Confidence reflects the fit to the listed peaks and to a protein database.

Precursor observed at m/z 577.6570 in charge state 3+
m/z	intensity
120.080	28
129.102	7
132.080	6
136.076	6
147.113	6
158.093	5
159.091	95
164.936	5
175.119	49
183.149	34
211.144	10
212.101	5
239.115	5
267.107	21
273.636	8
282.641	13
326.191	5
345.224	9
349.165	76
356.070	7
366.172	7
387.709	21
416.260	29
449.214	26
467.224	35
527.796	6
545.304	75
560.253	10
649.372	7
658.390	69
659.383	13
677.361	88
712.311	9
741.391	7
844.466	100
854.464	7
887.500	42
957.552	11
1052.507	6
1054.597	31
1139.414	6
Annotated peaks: 158.093 [y1-NH3], 159.091 [immonium W], 175.119 [y1], 183.149 [int. PL-CO], 211.144 [int. PL], 239.115 [a2], 267.107 [b2], 273.636 [b5-H2O²⁺], 282.641 [b5²⁺], 345.224 [y3], 366.172 [b3], 387.709 [b7²⁺], 416.260 [y4], 449.214 [b4-H2O], 467.224 [b4], 527.796 [y9²⁺], 545.304 [y5], 658.390 [y6], 677.361 [b6], 844.466 [y7], 887.500 [b8], 957.552 [y8], 1054.597 [y9]
Peptide call: HEVTPLPLWIEAGLR - 99%
PTMs: none
Formula: C81H127N21O21
Error: -1.4 ppm
Share of listed intensity explained: 79%
Cleavages seen: 12 of 14
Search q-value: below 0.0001
Protein: Methyltransferase small (Pden_2029, A1B3M7)
Location: 136-150

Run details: Sample from Paracoccus denitrificans SD1. Recorded for this sample: material: cells. Protease: trypsin. Spectra were acquired by HCD fragmentation; the instrument was Orbitrap Exploris 480.